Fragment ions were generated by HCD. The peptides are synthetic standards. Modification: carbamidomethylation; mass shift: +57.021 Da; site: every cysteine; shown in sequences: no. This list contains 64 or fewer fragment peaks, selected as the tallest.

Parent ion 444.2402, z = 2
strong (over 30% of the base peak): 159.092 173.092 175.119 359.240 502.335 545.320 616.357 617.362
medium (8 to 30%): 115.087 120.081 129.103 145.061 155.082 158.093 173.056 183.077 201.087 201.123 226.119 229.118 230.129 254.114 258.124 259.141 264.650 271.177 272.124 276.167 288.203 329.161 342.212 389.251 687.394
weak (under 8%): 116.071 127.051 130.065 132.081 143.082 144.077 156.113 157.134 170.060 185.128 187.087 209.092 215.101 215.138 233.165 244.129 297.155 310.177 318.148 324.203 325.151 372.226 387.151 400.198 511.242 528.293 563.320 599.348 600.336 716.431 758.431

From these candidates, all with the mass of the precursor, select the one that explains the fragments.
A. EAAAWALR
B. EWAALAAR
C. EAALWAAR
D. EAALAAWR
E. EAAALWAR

EAAAWALR, option A.

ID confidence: 0.99
Fragment assignments:
m/z 115.09: int. AA-CO
m/z 143.08: int. AA
m/z 157.13: int. AL-CO
m/z 158.09: y1-NH3
m/z 159.09: imm W
m/z 173.09: a2
m/z 175.12: y1
m/z 183.08: b2-H2O
m/z 185.13: int. AL
m/z 201.09: b2
m/z 230.13: int. AW-CO
m/z 244.13: a3
m/z 254.11: b3-H2O
m/z 258.12: int. AW
m/z 264.65: y4-NH3++
m/z 271.18: y2-NH3
m/z 272.12: b3
m/z 288.20: y2
m/z 325.15: b4-H2O
m/z 329.16: int. AAW
m/z 342.21: y3-NH3
m/z 359.24: y3
m/z 400.20: int. AAAW
m/z 528.29: y4-NH3
m/z 545.32: y4
m/z 616.36: y5
m/z 687.39: y6
m/z 758.43: y7
Probably mixed in: DGVDLITR, charge 2, m/z 444.74; its peaks: b2 173.06, y2 276.17, b4 387.15, y3 389.25, y4 502.34, y5 617.36, y6 716.43